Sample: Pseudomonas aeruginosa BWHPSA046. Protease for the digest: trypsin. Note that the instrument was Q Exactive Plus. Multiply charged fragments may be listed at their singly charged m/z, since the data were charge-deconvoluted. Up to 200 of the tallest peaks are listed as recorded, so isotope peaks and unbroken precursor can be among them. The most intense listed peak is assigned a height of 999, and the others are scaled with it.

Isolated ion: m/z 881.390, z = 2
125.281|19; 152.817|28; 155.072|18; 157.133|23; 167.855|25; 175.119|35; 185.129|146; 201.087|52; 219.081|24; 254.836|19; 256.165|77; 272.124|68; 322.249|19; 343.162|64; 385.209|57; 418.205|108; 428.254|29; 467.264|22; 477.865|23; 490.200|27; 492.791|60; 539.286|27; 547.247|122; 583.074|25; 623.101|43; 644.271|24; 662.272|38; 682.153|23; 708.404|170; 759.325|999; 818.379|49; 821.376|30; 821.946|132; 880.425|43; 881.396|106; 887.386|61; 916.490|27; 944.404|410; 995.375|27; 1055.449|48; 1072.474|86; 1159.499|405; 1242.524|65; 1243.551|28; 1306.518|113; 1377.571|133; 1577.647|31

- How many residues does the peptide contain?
  Its length is 17 residues.

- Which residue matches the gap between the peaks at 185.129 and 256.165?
  The residue mass of alanine (A) is 71.037, which matches the gap of 71.036.

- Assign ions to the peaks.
  - 175.119: y1
- 418.205: y4
- 547.247: y5
- 662.272: y6
- 759.325: y7
- 887.386: y8
- 944.404: y9
- 1072.474: y10
- 1159.499: y11
- 1306.518: y12
- 1377.571: y13
- 1577.647: y15
- 185.129: b2
- 256.165: b3
- 385.209: b4
- 818.379: b8
- 644.271: y6-18
- 1055.449: y10-17
- 539.286: b6-64
- 157.133: a2
- 201.087: AE internal
- 219.081: AM[+15.9949] internal
- 272.124: AAE internal
- 343.162: AAEA internal

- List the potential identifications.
  LAAEAM[+15.9949]SQGQPDEGGER
Match probability: 99%